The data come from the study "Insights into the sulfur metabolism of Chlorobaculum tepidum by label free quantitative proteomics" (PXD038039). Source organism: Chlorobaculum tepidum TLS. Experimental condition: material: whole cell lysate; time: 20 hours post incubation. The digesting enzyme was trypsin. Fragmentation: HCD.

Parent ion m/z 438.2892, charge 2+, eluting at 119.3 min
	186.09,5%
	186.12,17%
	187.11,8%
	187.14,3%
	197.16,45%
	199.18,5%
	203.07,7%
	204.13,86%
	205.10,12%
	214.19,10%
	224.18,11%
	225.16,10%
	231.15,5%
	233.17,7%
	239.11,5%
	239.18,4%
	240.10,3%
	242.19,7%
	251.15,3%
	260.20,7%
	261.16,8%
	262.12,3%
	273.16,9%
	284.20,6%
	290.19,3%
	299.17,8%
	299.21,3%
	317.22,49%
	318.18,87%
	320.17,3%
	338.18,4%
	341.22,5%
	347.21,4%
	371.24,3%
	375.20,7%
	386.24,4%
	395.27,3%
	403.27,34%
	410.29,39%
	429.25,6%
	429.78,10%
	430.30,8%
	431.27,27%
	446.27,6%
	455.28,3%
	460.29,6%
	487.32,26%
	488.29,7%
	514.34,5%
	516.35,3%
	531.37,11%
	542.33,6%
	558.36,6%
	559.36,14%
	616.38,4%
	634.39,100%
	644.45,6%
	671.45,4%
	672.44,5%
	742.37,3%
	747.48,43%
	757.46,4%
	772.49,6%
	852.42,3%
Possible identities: {"KIFGLIGK": "99%"}
Modified residues: none; Precursor mass error: -0.2 ppm; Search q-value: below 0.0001; Protein match: Shikimate dehydrogenase (NADP(+)) (aroE, Q8KBH8); Residues: 8-15; Taxon: Chlorobaculum tepidum; Precursor neutral mass: 874.564 Da; Order not shown by the fragments: G7-K8
Peaks accounted for: 204.13 -> y2 | 317.22 -> y3 | 430.30 -> y4 | 487.32 -> y5 | 634.39 -> y6 | 747.48 -> y7 | 242.19 -> b2 | 446.27 -> b4 | 559.36 -> b5 | 672.44 -> b6 | 186.12 -> y2-H2O | 187.11 -> y2-NH3 | 299.21 -> y3-H2O | 224.18 -> b2-H2O | 225.16 -> b2-NH3 | 371.24 -> b3-H2O | 429.25 -> b4-NH3 | 542.33 -> b5-NH3 | 214.19 -> a2 | 531.37 -> a5 | 644.45 -> a6 | 429.78 -> prec-NH3++ | 205.10 -> int. FG | 233.17 -> int. IF-CO | 261.16 -> int. IF | 284.20 -> int. GLI | 318.18 -> int. IFG | 341.22 -> int. GLIG | 431.27 -> int. IFGL